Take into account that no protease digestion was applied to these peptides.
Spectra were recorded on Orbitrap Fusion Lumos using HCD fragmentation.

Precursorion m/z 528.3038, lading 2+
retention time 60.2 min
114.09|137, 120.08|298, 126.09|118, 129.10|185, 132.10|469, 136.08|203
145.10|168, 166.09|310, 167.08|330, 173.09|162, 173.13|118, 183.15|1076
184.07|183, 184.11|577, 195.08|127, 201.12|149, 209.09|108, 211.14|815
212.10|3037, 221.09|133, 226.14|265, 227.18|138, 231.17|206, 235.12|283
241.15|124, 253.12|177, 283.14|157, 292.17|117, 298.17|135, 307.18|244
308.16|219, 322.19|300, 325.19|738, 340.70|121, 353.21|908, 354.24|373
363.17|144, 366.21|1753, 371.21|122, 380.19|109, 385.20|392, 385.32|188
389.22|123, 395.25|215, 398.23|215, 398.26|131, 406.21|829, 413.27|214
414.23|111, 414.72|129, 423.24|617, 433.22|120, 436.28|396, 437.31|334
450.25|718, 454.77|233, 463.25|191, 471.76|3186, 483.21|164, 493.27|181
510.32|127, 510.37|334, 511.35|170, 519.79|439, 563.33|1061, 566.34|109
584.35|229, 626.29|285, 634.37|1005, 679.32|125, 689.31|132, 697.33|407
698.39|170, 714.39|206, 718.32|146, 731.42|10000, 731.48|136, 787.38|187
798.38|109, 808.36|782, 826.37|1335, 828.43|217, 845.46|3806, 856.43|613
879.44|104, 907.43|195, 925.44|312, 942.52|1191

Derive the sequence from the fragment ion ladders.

The precursor ion at m/z 528.3038 carries charge 2+, so its neutral mass is 1054.593 Da.

From the C-terminus, the y series, with water plus one proton (19.018) as its origin:
y1 166.09: +147.07 = F
y2 322.19: +156.10 = R
y3 450.25: +128.06 = Q
y4 563.33: +113.08 = L/I
y5 634.37: +71.04 = A
y6 731.42: +97.05 = P
y7 845.46: +114.04 = N
y8 942.52: +97.06 = P
Gap from the last y ion to MH+: 113.08 = L/I

b series from the N-terminal end, starting value H+ (1.007):
b2 211.14: +210.13 = possibly L/I + P
b3 325.19: +114.05 = N
b5 493.27: +168.08 = possibly A + P

The matched peptide reads LPNPALQRF and has a calculated mass of 1054.592 Da. These steps cannot tell L from I.

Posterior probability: 99%
Identified fragments:
mz,ion
120.08,imm F
166.09,y1
183.15,a2
184.11,internal PN-CO
211.14,b2
212.10,internal PN
283.14,internal NPA
307.18,b3-H2O
308.16,b3-NH3
322.19,y2
325.19,b3
366.21,y6++
380.19,internal PNPA
414.72,y7-NH3++
423.24,y7++
433.22,y3-NH3
450.25,y3
463.25,y8-NH3++
471.76,y8++
493.27,b5
519.79,prec-NH3++
563.33,y4
566.34,internal PALQR
634.37,y5
714.39,y6-NH3
731.42,y6
828.43,y7-NH3
845.46,y7
942.52,y8